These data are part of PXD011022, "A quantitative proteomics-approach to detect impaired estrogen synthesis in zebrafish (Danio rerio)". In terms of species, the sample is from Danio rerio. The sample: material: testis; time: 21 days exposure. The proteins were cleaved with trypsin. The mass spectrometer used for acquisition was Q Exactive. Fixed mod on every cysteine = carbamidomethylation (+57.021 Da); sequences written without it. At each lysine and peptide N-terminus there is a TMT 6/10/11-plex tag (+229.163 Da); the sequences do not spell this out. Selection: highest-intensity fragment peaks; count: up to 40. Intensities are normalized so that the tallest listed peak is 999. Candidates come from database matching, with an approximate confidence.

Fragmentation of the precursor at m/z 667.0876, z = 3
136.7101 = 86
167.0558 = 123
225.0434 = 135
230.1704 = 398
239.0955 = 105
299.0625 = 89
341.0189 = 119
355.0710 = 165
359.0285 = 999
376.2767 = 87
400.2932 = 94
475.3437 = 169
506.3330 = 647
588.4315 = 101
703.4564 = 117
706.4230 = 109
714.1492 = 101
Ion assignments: 376.28 is y1; 475.34 is y2; 588.43 is y3; 703.46 is y4; 400.29 is b3^2+; 506.33 is b5^2+; 706.42 is b8^2+; 230.17 is intact tag
Top candidate: LKVPDWVDIVK, 0.99
Monoisotopic mass: 1998.2486 Da
Backbone bonds with an ion: 6 of 10
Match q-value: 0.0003
Measured neutral mass: 1998.241 Da